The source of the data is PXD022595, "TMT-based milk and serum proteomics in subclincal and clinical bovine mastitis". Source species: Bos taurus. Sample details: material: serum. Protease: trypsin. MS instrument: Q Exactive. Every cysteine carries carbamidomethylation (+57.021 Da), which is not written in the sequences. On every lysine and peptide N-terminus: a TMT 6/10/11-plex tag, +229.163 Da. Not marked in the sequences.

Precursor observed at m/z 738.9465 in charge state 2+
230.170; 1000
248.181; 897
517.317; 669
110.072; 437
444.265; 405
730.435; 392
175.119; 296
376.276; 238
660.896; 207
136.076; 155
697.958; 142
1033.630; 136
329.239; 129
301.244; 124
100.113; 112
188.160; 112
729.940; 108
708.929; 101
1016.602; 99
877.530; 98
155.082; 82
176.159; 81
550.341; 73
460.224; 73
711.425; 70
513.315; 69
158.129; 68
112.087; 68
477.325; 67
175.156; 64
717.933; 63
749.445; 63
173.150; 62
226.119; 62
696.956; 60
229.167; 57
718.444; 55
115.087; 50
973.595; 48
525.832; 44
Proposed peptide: VDGPLPRPQLR (confidence 99%)
Modified residues: only the fixed ones; Calculated mass: 1475.8775 Da; Matched intensity: 51%; Bond coverage: 5 of 10; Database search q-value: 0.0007; Protein: Alpha-1B-glycoprotein (A1BG, Q2KJF1); Location: 404-414; Organism: Bos taurus
Ions assigned:
175.12	y1
513.32	y4
1033.63	y9
517.32	y9(2+)
329.24	b1
444.27	b2
711.43	b5
749.45	y6-NH3
1016.60	y9-NH3
301.24	a1
729.94	precursor-H2O(2+)
730.44	precursor-NH3(2+)
112.09	immonium R-NH3
230.17	cleaved tag